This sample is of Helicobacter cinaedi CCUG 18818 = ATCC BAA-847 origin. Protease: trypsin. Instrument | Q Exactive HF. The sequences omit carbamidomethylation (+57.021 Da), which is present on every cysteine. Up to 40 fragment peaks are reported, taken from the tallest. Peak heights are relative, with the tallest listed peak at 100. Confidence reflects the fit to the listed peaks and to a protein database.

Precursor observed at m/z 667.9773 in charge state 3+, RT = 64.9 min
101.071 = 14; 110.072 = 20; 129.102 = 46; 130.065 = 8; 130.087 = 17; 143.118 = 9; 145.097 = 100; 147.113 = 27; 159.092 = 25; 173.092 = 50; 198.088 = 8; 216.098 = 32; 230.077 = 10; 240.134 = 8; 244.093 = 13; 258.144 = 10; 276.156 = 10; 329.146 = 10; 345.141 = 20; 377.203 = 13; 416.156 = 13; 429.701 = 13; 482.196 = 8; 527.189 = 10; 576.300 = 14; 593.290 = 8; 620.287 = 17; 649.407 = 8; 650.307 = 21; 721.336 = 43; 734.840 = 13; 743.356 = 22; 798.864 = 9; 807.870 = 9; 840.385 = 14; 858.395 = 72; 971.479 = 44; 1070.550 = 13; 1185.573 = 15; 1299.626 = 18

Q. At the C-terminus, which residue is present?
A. Lysine, i.e. K.

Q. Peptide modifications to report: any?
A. No, none.

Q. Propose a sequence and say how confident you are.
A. TATNEWNDVIHTNETEK
Estimated confidence: 99%

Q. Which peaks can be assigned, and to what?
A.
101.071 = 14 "n/a"; 110.072 = 20 "H immonium"; 129.102 = 46 "y1-H2O"; 130.065 = 8 "n/a"; 130.087 = 17 "y1-NH3"; 143.118 = 9 "n/a"; 145.097 = 100 "a2"; 147.113 = 27 "y1"; 159.092 = 25 "W immonium"; 173.092 = 50 "b2"; 198.088 = 8 "internal TN-H2O"; 216.098 = 32 "internal TN"; 230.077 = 10 "internal ND"; 240.134 = 8 "n/a"; 244.093 = 13 "internal NE"; 258.144 = 10 "y2-H2O"; 276.156 = 10 "y2"; 329.146 = 10 "internal NDV"; 345.141 = 20 "internal TNE"; 377.203 = 13 "y3"; 416.156 = 13 "internal WND"; 429.701 = 13 "y7++"; 482.196 = 8 "internal HTNE"; 527.189 = 10 "n/a"; 576.300 = 14 "n/a"; 593.290 = 8 "y10++"; 620.287 = 17 "y5"; 649.407 = 8 "n/a"; 650.307 = 21 "y11++"; 721.336 = 43 "y6"; 734.840 = 13 "y12-NH3++"; 743.356 = 22 "y12++"; 798.864 = 9 "y13-H2O++"; 807.870 = 9 "y13++"; 840.385 = 14 "y7-H2O"; 858.395 = 72 "y7"; 971.479 = 44 "y8"; 1070.550 = 13 "y9"; 1185.573 = 15 "y10"; 1299.626 = 18 "y11"

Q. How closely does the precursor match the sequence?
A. Referenced to the computed m/z of 667.9765, the error is +1.3 ppm.